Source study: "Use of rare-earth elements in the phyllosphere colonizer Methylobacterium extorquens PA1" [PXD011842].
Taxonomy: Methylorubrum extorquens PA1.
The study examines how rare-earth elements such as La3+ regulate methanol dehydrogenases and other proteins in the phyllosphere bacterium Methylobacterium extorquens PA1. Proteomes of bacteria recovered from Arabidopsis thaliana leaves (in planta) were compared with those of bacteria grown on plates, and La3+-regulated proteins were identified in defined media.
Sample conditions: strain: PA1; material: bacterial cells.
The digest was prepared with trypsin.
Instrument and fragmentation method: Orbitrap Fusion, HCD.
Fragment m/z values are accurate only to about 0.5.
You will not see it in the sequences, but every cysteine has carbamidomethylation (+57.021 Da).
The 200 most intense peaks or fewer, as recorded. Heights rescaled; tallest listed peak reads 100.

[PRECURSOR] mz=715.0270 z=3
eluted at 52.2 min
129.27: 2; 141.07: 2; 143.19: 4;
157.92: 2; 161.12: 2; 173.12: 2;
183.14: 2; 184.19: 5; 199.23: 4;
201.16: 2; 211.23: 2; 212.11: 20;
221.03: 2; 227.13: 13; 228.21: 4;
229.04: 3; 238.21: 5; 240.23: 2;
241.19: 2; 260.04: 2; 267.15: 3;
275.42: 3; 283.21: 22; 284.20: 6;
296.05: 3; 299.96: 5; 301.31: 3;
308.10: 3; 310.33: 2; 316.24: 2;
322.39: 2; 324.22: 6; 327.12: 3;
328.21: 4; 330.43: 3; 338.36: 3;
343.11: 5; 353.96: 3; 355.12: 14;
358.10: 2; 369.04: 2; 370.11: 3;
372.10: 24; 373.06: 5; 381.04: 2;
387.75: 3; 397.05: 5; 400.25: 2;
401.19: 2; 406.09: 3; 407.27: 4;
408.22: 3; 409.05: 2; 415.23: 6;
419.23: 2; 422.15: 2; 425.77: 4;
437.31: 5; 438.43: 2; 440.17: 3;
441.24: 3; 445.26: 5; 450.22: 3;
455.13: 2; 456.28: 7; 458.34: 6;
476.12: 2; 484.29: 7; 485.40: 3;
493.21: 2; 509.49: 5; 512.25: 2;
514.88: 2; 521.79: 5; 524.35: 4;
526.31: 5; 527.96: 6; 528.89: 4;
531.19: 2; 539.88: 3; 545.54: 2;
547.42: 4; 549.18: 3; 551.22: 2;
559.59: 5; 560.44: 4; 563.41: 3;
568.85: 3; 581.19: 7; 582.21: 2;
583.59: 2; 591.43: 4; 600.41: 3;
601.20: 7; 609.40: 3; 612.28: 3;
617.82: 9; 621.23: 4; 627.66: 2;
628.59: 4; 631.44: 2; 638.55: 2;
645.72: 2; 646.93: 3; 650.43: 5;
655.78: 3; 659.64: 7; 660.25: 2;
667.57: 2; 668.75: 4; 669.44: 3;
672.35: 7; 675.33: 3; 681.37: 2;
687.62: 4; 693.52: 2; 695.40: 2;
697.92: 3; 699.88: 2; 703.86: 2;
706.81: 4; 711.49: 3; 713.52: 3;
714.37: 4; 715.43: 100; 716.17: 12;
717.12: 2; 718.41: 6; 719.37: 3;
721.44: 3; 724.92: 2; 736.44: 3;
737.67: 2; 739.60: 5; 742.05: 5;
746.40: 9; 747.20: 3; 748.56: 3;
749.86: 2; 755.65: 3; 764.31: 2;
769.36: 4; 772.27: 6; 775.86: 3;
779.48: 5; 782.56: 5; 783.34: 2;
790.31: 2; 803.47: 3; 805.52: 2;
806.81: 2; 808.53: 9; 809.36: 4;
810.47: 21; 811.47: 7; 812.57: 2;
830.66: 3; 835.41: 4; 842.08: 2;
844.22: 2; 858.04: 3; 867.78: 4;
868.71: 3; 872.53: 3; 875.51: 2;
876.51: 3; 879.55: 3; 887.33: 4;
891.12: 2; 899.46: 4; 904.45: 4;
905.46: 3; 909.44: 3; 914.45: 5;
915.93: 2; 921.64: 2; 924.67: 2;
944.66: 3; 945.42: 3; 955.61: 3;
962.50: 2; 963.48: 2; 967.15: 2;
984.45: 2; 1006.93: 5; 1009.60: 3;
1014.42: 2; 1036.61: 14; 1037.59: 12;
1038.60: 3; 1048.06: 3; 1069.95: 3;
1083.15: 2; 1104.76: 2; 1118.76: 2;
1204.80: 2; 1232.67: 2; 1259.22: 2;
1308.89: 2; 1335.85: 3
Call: RTPEPGTAPEPTTPEPLPNAA, 0.99
Modifications: none
Chemical formula: C93H147N25O33
Calculated monoisotopic mass: 2142.0593 Da
Error: -0.1 ppm
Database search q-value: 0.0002
Protein's organism: Methylorubrum extorquens
Fragment assignments:
372.10: y4
810.47: b8
355.12: b3
1036.61: b10
808.53: y8
617.82: b12++
484.29: b4
811.47: b8 iso1
373.06: y4 iso1
809.36: y8 iso1
909.44: y9
711.49: y7
161.12: y2